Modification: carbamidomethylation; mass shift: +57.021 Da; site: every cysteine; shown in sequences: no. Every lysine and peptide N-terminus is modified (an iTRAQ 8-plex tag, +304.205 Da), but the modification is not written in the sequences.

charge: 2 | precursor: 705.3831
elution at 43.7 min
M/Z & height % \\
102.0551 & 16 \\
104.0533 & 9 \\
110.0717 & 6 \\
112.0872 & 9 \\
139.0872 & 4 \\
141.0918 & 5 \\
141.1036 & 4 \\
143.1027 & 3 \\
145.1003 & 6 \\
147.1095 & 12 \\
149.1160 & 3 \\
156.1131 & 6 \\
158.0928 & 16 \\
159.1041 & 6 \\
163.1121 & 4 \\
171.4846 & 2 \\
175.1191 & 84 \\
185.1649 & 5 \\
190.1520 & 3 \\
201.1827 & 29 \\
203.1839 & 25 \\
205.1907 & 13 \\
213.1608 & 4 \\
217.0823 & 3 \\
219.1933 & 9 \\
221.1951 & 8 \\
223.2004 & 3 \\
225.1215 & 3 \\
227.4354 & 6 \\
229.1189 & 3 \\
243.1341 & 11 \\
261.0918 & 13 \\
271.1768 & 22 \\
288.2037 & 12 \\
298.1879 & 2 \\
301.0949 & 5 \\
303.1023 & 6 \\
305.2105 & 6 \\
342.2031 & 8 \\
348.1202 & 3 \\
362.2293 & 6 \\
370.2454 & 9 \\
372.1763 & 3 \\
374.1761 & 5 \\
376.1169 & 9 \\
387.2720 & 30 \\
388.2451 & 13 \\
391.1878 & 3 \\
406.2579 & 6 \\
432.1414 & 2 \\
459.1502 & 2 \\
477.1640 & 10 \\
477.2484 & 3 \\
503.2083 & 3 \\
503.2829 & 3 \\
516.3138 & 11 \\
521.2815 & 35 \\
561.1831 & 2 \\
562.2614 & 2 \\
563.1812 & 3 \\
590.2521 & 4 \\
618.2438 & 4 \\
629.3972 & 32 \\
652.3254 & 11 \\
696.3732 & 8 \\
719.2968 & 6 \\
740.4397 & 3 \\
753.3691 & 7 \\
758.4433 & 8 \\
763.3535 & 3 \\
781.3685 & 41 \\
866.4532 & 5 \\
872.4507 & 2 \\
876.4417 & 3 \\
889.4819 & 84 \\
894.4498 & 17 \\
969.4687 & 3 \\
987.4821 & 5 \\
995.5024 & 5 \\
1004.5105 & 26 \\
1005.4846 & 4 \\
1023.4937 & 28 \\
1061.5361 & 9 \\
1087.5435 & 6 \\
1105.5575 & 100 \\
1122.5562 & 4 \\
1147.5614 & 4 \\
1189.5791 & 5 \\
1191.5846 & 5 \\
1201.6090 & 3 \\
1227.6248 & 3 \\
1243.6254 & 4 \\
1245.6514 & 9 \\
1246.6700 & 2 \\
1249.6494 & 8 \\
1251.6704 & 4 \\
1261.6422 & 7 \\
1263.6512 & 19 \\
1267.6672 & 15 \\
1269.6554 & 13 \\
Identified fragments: y1 +R = 175.1191 | y2 +L = 288.2037 | y3 +V = 387.2720 | y4 +E = 516.3138 | y5 +L = 629.3972 | y6 +E = 758.4433 | y7 +M = 889.4819 | y8 +D = 1004.5105 | b1 +T = 406.2579 | b2 +D = 521.2815 | b3 +M = 652.3254 | b4 +E = 781.3685 | b5 +L = 894.4498 | b6 +E = 1023.4937 | b7 +V = 1122.5562 | y1-NH3 = 158.0928 | y2-NH3 = 271.1768 | y3-NH3 = 370.2454 | y6-H2O = 740.4397 | y7-NH3 = 872.4507 | y8-NH3 = 987.4821 | b2-H2O = 503.2829 | b4-H2O = 763.3535 | b5-H2O = 876.4417 | b6-H2O = 1005.4846 | a4 = 753.3691 | a5 = 866.4532 | a6 = 995.5024 | precursor-H2O^2 = 696.3732 | internal VL-CO = 185.1649 | internal VL = 213.1608 | internal EL-H2O = 225.1215 | internal EV = 229.1189 | internal EL = 243.1341 | internal ME = 261.0918 | internal LEV = 342.2031 | internal ELE = 372.1763 | internal MEL = 374.1761 | internal DME = 376.1169 | E immonium = 102.0551 | M immonium = 104.0533 | R-NH3 immonium = 112.0872 | whole tag = 305.2105
Candidate: TDMELEVLR
Confidence: 0.99
Also possible: n/a
Modifications: only the fixed ones; Chemical formula: C53[13C]7H104N15[15N]O20S; Backbone bonds with an ion: 8 of 8; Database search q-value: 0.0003; Neutral mass: 1408.752 Da; Residues the ladder does not order: none

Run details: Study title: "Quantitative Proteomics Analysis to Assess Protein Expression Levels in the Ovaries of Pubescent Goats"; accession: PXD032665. The specimen is from Capra hircus. Conditions of this sample: strain: Anhui white goat; material: ovary; itraq mix: prepubertal and pubertal ovaries. The peptides result from digestion with trypsin. Mass spectrometer: Q Exactive HF.